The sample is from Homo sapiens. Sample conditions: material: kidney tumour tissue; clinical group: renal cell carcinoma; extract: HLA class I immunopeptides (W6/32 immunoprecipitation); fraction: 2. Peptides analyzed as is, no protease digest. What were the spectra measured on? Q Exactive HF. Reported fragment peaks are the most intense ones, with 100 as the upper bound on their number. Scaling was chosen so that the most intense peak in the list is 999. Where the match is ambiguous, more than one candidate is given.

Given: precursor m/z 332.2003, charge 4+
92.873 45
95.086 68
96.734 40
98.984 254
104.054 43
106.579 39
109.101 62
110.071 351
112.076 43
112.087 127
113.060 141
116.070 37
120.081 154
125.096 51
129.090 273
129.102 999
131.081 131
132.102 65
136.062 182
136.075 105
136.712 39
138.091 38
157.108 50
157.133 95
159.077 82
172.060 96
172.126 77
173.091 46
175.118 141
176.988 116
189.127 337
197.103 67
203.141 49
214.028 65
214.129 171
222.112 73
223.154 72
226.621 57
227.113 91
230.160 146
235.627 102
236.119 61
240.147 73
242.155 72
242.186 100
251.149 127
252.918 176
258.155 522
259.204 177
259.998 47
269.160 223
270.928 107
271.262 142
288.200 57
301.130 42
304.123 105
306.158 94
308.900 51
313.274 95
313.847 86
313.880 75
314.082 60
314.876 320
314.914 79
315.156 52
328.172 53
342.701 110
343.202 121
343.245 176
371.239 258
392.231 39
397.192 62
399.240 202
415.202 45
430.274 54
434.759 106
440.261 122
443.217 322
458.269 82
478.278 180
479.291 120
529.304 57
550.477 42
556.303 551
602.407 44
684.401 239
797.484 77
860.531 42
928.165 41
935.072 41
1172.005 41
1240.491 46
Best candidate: RTLSALKIHMR - near certain
PTMs: none; Chemical formula: C57H104N20O14S; Theoretical neutral mass: 1324.7762 Da; Share of listed intensity explained: 36%; Backbone bonds with an ion: 9 of 10; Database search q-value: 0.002; Source protein: Zinc finger protein 317 (ZNF317, Q96PQ6); Protein positions: 288-298; Neutral mass: 1324.772 Da
Peak labels:
556.303 y4
258.155 b2
110.071 immonium H
443.217 y3
371.239 b3
684.401 y5
399.240 y6^2
478.278 y8^2
343.245 a3
230.160 a2
175.118 y1
112.087 immonium R-17
440.261 b4-18
342.701 y5^2
434.759 y7^2
306.158 y2
458.269 b4
797.484 y6
240.147 b2-18
222.112 y3^2
529.304 b5
430.274 a4
157.108 y1-18
104.054 immonium M